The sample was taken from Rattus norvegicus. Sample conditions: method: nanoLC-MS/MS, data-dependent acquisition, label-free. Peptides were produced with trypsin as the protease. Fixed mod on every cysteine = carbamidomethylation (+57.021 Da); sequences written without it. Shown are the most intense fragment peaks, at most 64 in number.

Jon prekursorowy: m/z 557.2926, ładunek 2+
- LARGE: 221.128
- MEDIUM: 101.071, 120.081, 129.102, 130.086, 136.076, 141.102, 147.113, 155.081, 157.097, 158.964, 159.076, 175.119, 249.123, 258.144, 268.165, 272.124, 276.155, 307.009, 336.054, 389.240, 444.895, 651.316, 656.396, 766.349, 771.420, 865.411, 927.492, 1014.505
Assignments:
- a2, 129.102
- y1-17, 130.086
- y1, 147.113
- b2, 157.097
- y2-18, 258.144
- internal GPL, 268.165
- b3, 272.124
- y2, 276.155
- y3, 389.240
- y6, 656.396
- y7, 771.420
- y10, 1014.505
ID: VGDADGPLIEK (prob. 0.99)
Modifications: none; Elemental formula: C48H80N12O18; Theoretical neutral mass: 1112.5714 Da; Precursor error: -0.6 ppm; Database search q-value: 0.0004; Protein match: Cubilin (Cubn, O70244); Location: 2637-2647; Taxon: Rattus norvegicus; Stretches of unproven order: G6-L8